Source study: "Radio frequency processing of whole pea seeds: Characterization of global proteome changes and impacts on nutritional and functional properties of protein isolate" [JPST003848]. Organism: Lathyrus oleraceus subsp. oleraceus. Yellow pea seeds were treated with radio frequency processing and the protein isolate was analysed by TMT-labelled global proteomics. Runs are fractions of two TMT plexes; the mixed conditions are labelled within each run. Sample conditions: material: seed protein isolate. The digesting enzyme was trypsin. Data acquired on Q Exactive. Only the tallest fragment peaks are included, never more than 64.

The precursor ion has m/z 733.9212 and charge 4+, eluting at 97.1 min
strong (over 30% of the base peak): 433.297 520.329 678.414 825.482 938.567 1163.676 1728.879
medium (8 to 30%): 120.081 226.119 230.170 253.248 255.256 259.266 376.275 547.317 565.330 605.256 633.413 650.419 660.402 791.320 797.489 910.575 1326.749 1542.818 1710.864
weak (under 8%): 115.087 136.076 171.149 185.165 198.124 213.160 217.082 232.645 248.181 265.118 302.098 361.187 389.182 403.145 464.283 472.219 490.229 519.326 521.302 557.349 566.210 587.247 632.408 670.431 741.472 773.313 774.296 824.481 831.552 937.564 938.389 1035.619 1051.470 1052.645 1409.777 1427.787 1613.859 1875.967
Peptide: (tmt)-PHTLFLPQYTDADFILVVLSGK(tmt) (50%) / (tmt)-PHTIFLPQYTDADFILVVLSGK(tmt) (50%)
Precursor neutral mass: 2931.656 Da
Fragment annotation under the best match:
| m/z | ion |
|---|---|
| 376.275 | y1 |
| 433.297 | y2 |
| 520.329 | y3 |
| 633.413 | y4 |
| 831.552 | y6 |
| 464.283 | b2 |
| 232.645 | b2²⁺ |
| 565.330 | b3 |
| 678.414 | b4 |
| 825.482 | b5 |
| 938.567 | b6 |
| 1035.619 | b7 |
| 1163.676 | b8 |
| 1326.749 | b9 |
| 1427.787 | b10 |
| 1542.818 | b11 |
| 1613.859 | b12 |
| 1728.879 | b13 |
| 547.317 | b3-H2O |
| 1409.777 | b10-H2O |
| 1710.864 | b13-H2O |
| 650.419 | a4 |
| 797.489 | a5 |
| 910.575 | a6 |
| 185.165 | int. LV-CO |
| 198.124 | int. PQ-CO |
| 213.160 | int. LV |
| 217.082 | int. TD |
| 226.119 | int. PQ |
| 265.118 | int. YT |
| 302.098 | int. DAD |
| 389.182 | int. PQY |
| 403.145 | int. TDAD |
| 490.229 | int. PQYT |
| 605.256 | int. PQYTD |
| 120.081 | Imm-F |
| 136.076 | Imm-Y |
| 230.170 | tag ion |